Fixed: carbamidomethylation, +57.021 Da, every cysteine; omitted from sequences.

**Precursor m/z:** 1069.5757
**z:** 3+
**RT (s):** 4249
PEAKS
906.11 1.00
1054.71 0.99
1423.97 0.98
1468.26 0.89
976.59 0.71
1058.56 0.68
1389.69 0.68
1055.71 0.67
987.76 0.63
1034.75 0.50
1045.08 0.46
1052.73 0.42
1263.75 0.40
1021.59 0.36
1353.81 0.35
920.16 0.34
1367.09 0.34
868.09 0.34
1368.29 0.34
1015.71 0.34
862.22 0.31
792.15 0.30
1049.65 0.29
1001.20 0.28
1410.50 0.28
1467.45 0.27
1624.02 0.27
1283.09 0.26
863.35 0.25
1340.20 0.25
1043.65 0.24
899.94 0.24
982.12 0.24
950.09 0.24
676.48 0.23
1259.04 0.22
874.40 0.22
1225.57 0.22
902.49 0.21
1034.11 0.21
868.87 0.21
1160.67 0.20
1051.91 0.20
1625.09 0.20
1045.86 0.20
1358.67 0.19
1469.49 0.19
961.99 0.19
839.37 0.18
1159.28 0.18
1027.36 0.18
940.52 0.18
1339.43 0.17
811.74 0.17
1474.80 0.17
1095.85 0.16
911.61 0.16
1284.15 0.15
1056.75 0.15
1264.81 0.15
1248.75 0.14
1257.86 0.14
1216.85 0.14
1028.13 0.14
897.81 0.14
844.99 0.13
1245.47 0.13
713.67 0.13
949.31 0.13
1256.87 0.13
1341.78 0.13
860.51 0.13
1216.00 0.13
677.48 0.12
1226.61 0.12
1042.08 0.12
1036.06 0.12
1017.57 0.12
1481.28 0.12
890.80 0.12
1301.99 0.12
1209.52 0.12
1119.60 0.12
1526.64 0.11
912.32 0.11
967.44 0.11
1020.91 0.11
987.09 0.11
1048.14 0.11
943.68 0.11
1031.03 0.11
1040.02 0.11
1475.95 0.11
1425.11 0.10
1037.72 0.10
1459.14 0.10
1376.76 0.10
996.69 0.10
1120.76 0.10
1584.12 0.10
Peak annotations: none
Leading candidate: not identified
Neutral mass: 3205.705 Da

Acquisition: Organism(s): Mus musculus. The sample: strain: C57BL/6J; material: soleus muscle; treatment: hindlimb unloading. Protein cleavage by trypsin. The instrument in this experiment was LTQ Orbitrap Elite. Expect fragment mass errors of up to 0.5 m/z.